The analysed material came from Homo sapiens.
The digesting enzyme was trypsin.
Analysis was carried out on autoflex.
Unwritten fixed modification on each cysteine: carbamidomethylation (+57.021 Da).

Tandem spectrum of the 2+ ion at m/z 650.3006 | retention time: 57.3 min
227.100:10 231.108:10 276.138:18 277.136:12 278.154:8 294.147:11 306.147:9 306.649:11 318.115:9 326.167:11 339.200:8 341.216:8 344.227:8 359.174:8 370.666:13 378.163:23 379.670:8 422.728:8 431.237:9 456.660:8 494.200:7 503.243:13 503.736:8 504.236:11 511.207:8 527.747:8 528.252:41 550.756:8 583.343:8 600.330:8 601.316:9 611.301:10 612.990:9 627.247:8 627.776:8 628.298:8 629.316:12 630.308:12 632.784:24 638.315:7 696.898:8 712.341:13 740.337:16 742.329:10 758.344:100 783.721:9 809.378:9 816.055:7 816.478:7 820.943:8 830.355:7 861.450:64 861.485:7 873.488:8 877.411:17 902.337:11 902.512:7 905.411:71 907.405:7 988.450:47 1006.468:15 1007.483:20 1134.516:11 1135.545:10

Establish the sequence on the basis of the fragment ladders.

The 2+ precursor at m/z 650.3006 corresponds to a neutral mass of 1298.587 Da.

With a proton (1.007) as the starting point, the b ladder from the N-terminus reads:
b(n) 528.252: +527.245 = residues not identified by this step
b(n) 629.316: +101.064 = T
b(n) 758.344: +129.028 = E
b(n) 905.411: +147.067 = F
b(n) 1006.468: +101.057 = T
b(n) 1134.516: +128.048 = Q
Step from the final b ion to the whole peptide (MH+ - H2O): 147.07 = F

Partial sequence: [527.245]TEFTQF.

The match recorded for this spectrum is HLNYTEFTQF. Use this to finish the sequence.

- HLNY: calculated 527.249, observed 527.245
The whole peptide comes to 1298.593 Da, against 1298.587 measured.

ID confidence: secure, 99%
Peak labels: 758.344 -> b6, 905.411 -> b7, 988.450 -> b8-H2O, 528.252 -> b4, 378.163 -> y3-NH3, 877.411 -> a7, 740.337 -> b6-H2O, 1006.468 -> b8, 370.666 -> b6-H2O 2+, 629.316 -> b5, 1134.516 -> b9, 294.147 -> y2, 611.301 -> b5-H2O, 306.147 -> b5-H2O 2+, 379.670 -> b6 2+, 503.736 -> b8 2+